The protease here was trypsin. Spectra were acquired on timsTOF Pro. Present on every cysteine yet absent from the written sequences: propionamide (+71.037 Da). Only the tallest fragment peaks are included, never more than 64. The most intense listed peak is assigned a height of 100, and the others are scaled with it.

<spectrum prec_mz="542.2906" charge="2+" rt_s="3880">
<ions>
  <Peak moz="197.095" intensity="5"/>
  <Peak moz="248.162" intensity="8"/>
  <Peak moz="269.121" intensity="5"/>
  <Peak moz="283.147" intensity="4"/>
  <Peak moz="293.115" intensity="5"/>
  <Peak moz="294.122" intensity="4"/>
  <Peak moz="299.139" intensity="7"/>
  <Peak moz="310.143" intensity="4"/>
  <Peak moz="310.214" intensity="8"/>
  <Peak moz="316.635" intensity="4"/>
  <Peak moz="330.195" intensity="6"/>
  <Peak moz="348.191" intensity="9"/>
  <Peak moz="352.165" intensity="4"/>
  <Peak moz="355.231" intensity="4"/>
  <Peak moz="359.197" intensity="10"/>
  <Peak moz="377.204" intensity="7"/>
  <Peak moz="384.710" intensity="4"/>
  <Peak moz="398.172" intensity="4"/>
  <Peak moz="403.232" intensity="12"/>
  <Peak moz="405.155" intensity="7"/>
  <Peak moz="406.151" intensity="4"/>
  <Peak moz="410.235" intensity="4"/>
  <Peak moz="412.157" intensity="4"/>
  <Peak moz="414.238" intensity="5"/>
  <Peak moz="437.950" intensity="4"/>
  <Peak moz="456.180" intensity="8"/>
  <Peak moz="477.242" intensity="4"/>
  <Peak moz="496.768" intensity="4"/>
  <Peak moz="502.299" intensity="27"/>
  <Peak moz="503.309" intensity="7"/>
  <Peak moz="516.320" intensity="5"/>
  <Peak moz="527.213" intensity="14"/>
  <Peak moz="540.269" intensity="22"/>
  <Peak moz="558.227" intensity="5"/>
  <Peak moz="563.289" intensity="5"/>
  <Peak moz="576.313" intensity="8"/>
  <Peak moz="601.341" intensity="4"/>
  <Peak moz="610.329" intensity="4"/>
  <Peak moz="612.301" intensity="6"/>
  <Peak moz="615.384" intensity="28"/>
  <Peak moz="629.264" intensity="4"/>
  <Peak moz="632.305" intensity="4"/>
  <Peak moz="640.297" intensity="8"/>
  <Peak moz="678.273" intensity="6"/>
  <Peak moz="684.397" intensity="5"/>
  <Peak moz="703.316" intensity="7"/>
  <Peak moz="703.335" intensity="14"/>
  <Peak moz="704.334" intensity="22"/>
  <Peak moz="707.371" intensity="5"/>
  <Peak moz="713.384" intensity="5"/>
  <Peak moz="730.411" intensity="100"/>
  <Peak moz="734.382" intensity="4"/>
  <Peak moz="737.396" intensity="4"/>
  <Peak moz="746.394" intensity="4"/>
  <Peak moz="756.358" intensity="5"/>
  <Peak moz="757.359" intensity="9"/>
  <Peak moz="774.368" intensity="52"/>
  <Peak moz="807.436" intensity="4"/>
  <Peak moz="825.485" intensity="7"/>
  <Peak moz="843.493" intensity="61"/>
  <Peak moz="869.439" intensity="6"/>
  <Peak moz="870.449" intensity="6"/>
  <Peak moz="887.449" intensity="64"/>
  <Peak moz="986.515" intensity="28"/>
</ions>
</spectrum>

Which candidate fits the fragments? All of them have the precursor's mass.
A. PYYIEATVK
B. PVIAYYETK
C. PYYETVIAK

Final answer: B, PVIAYYETK.

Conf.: high, 99%
Explained peaks: 248.162 -> y2+ | 310.214 -> b3+ | 348.191 -> internal IAY | 352.165 -> y5++ | 359.197 -> y3-H2O+ | 377.204 -> y3+ | 398.172 -> internal AYY | 456.180 -> internal YYE | 527.213 -> internal AYYE | 540.269 -> y4+ | 703.335 -> y5+ | 707.371 -> b6+ | 756.358 -> y6-H2O+ | 774.368 -> y6+ | 869.439 -> y7-H2O+ | 870.449 -> y7-H2O+ isotope | 887.449 -> y7+ | 986.515 -> y8+